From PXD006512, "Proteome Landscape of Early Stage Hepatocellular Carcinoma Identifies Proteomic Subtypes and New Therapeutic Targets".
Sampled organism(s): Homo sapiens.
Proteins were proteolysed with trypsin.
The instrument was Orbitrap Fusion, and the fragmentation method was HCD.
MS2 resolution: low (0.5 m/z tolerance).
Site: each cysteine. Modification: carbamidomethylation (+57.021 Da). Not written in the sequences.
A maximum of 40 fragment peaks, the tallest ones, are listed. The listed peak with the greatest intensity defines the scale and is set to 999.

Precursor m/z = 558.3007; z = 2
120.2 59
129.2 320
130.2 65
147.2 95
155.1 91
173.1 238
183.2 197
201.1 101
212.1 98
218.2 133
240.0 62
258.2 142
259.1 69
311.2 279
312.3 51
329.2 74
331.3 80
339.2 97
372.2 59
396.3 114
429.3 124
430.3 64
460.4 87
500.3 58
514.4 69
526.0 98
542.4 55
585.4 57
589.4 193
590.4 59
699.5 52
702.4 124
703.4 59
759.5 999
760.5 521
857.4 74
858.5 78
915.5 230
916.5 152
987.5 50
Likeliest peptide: EAGVGLEEIAK, 0.99
Chemical formula: C48H82N12O18
Mass error: -0.1 ppm
Explained intensity: 73%
Taxon: Homo sapiens
Observed mass: 1114.587 Da
Specificity: one end was not made by the enzyme
Assigned peaks: 129.2: y1-H2O | 147.2: y1 | 173.1: a2 | 183.2: b2-H2O | 201.1: b2 | 218.2: y2 | 258.2: b3 | 329.2: a4 | 331.3: y3 | 339.2: b4-H2O | 396.3: b5-H2O | 460.4: y4 | 589.4: y5 | 590.4: y5 isotope | 702.4: y6 | 703.4: y6 isotope | 759.5: y7 | 760.5: y7 isotope | 858.5: y8 | 915.5: y9 | 916.5: y9 isotope